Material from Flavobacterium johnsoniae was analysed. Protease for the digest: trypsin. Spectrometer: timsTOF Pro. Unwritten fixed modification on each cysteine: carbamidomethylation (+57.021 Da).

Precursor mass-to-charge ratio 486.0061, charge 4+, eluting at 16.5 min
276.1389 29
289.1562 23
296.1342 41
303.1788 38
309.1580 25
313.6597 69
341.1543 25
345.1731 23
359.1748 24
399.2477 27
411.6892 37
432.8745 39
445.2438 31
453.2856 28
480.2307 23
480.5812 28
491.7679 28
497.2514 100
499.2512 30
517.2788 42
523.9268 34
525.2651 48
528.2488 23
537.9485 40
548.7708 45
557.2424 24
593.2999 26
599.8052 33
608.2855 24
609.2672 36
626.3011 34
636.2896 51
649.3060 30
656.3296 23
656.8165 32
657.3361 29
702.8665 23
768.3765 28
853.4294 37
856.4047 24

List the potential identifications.
1. M(ox)KIQINTDKNIEGHQR (very high)

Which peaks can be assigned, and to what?
303.1788 (y2+), 497.2514 (y4+), 626.3011 (y5+), 313.6597 (y5++), 853.4294 (y7+), 548.7708 (y9++), 656.3296 (y11++), 276.1389 (b2+), 517.2788 (b4+), 480.2307 (y4-NH3+), 608.2855 (y5-H2O+), 609.2672 (y5-NH3+), 768.3765 (y13-NH3++), 453.2856 (b4-CH4SO+), 593.2999 (b10-NH3++)